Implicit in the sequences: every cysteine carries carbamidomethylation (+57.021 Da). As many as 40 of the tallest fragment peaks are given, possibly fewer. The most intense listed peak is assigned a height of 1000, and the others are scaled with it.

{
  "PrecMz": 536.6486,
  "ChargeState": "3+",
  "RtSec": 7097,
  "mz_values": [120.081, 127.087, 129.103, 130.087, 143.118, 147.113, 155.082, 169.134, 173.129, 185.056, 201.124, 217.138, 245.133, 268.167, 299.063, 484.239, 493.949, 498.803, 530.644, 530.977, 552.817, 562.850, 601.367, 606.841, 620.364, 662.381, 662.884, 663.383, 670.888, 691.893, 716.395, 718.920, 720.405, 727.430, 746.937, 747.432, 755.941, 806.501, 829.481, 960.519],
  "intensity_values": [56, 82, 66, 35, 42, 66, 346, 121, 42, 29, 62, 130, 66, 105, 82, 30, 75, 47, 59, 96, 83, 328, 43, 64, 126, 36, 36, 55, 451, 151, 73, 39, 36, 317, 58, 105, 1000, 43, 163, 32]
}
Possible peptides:
1. PGLTDTTVPRRLGPK, 0.90
Monoisotopic mass: 1606.9155 Da; Observed mass: 1606.924 Da; Order not fixed by the main ion series: T6-P14
Ion assignments:
m/z 147.113: y1
m/z 562.850: y10++
m/z 620.364: y11++
m/z 670.888: y12++
m/z 727.430: y13++
m/z 755.941: y14++
m/z 155.082: b2
m/z 268.167: b3
m/z 484.239: b5
m/z 129.103: y1-H2O
m/z 130.087: y1-NH3
m/z 806.501: y7-NH3
m/z 662.381: y12-NH3++
m/z 718.920: y13-NH3++
m/z 746.937: y14-H2O++
m/z 747.432: y14-NH3++
m/z 127.087: a2
m/z 530.644: precursor-H2O+++
m/z 530.977: precursor-NH3+++
m/z 173.129: internal TV-CO
m/z 201.124: internal TV
m/z 662.884: y12-NH3++ iso1
m/z 663.383: y12-NH3++ iso2

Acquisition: This sample is of Homo sapiens origin. Conditions of this sample: material: colorectal tissue, microdissected cells (FFPE); clinical group: cancer. The peptide ions were fragmented by HCD.